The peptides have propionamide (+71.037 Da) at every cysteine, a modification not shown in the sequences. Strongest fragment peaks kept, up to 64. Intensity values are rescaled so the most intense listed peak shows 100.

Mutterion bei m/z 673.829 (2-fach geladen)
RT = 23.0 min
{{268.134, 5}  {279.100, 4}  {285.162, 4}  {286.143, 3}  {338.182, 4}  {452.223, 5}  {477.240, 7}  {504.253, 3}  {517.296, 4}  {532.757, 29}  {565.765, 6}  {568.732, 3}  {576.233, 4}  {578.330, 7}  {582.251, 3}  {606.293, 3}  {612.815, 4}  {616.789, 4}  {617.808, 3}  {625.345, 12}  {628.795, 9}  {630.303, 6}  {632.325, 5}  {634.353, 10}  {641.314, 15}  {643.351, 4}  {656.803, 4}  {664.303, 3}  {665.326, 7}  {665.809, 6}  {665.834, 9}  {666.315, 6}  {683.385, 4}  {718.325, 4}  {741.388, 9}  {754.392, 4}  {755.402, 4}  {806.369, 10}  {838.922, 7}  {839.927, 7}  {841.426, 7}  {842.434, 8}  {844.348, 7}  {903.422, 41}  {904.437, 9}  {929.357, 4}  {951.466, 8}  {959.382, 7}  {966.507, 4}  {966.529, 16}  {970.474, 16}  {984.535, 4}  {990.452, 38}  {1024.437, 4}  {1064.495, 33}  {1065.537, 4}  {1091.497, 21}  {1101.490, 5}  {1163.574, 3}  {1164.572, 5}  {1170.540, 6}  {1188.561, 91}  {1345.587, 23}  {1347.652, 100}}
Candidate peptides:
#1 SAPTSPCDQEIK	highly likely, 90%
Mods: only the fixed ones
Elemental formula: C55H91N15O22S
Share of listed intensity explained: 32%
Bond coverage: 8 of 11
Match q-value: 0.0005
Source protein: Protein kinase C epsilon type (PRKCE, Q02156)
Neutral mass: 1345.643 Da
Stretches of unproven order: Q9-K12
Peak labels:
  517.296 y(4)
  632.325 y(5)
  806.369 y(6)
  903.422 y(7)
  452.223 y(7)^2+
  990.452 y(8)
  1091.497 y(9)
  1188.561 y(10)
  630.303 y(11)^2+
  1170.540 y(10)-H2O

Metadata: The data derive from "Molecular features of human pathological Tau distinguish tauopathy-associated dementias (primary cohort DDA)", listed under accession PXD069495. The sample originates from Homo sapiens. Sample conditions: material: cerebral cortex; clinical group: chronic traumatic encephalopathy; extract: sarkosyl-insoluble fraction. Cleaved with trypsin. Source instrument: timsTOF Pro.